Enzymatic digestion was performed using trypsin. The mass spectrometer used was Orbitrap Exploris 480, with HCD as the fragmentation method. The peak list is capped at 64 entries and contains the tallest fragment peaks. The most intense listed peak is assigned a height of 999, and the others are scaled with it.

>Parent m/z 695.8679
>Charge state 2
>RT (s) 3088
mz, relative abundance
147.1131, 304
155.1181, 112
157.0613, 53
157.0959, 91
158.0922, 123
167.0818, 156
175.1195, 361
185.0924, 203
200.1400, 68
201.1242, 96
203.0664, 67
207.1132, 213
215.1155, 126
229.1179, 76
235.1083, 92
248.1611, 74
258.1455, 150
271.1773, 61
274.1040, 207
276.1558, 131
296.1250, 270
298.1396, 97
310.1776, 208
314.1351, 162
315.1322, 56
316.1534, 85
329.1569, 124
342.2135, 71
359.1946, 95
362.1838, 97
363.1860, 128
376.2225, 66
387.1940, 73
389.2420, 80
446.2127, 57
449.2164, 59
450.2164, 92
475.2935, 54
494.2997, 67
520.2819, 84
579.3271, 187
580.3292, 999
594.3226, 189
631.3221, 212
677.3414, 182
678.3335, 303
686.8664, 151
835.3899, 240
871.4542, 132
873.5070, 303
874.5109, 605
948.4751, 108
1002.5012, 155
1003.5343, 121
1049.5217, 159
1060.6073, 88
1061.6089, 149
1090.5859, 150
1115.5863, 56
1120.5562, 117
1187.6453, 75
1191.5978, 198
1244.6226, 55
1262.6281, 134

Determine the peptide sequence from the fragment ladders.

The precursor at m/z 695.8679 with charge 2+ has a neutral mass of 1389.721 Da.

For the y series, read from the C-terminus and start from water plus a proton (19.018):
y1 147.1131: +128.0953 = K
y2 276.1558: +129.0427 = E
y3 389.2420: +113.0862 = L/I
y4 520.2819: +131.0399 = M
y ion 835.3899: +315.1080 = a gap that fits E + W (order open)
y ion 948.4751: +113.0852 = L/I
y ion 1049.5217: +101.0466 = T
y ion 1120.5562: +71.0345 = A
y ion 1191.5978: +71.0416 = A
y ion 1262.6281: +71.0303 = A
The last y ion falls 128.10 short of MH+, which corresponds to K

The b ions, taken from the N-terminus, build up from a proton (1.007):
b2 200.1400: +199.1327 = a gap that fits A + K (order open)
b3 271.1773: +71.0373 = A
b4 342.2135: +71.0362 = A
b ion 871.4542: +529.2407 = an unresolved gap
b ion 1002.5012: +131.0470 = M
b ion 1115.5863: +113.0851 = L/I
b ion 1244.6226: +129.0363 = E
From the last b ion to the whole peptide (MH+ - H2O): 128.10 = K

So far the sequence reads KAAATL[315.1080 Da]MLEK, with masses in place of the unread parts. Leu and Ile weigh the same, so both are written L.

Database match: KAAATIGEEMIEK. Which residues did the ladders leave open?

315.1080 = GEE (calculated 315.107)
Its calculated mass is 1389.717 Da, and the precursor gives 1389.721.

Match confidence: firm, 99%
Peaks accounted for:
- y1, 147.11
- y2, 276.16
- y3, 389.24
- y4, 520.28
- y7, 835.39
- y8, 948.48
- y9, 1049.52
- y10, 1120.56
- y11, 1191.60
- y12, 1262.63
- b2, 200.14
- b3, 271.18
- b4, 342.21
- b9, 871.45
- b10, 1002.50
- b11, 1115.59
- b12, 1244.62
- y2-H2O, 258.15
- precursor-H2O++, 686.87